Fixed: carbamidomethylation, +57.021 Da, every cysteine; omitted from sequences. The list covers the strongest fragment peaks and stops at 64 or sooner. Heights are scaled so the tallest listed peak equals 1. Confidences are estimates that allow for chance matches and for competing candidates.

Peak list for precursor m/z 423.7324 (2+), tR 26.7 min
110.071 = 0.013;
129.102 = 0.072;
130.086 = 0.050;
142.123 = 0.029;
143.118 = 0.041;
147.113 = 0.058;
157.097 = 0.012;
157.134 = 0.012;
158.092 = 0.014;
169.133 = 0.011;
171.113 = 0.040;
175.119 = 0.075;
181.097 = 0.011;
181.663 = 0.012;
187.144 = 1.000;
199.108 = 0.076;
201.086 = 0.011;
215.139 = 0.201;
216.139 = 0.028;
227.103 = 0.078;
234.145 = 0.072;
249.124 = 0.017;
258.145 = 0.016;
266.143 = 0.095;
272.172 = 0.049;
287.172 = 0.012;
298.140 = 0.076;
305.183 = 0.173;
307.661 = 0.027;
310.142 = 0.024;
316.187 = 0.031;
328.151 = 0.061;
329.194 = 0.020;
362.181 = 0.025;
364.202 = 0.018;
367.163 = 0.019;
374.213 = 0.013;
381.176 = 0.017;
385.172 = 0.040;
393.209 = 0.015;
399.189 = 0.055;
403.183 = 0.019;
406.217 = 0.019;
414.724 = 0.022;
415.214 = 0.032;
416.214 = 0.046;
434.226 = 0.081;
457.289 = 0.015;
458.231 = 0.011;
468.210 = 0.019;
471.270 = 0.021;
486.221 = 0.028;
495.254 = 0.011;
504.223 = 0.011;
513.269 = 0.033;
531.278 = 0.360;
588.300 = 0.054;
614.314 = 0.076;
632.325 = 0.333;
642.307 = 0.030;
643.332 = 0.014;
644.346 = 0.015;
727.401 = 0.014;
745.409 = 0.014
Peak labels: y1-H2O = 129.102 | y1-NH3 = 130.086 | y1 = 147.113 | int TP-CO = 171.113 | int TP-H2O = 181.097 | a2 = 187.144 | int TP = 199.108 | int EA = 201.086 | b2 = 215.139 | int PE = 227.103 | y2 = 234.145 | y5^2 = 266.143 | y3-H2O = 287.172 | int PEA = 298.140 | y3 = 305.183 | y6-H2O^2 = 307.661 | int TPE-H2O = 310.142 | b3 = 316.187 | int TPE = 328.151 | y7-H2O^2 = 364.202 | int PEAS = 385.172 | int TPEA = 399.189 | prec-H2O^2 = 414.724 | y4-H2O = 416.214 | y4 = 434.226 | y5-H2O = 513.269 | y5 = 531.278 | y6-H2O = 614.314 | y6 = 632.325 | y7-H2O = 727.401 | y7 = 745.409
Match: TLTPEASK, 99%
Elemental formula: C36H63N9O14 | Calculated monoisotopic mass: 845.4494 Da | Mass error: +0.9 ppm | Explained intensity: 82% | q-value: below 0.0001 | Protein: Iron-sulfur cluster assembly SufBD family protein Rv1461 (Rv1461, P9WFP7) | Residues: 2-9 | Observed mass: 845.450 Da | Order not shown by the fragments: none

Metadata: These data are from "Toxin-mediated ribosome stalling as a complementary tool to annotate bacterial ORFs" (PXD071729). This sample is of Mycobacterium tuberculosis H37Rv origin. Proteins were proteolysed with trypsin. The data come from Orbitrap Eclipse.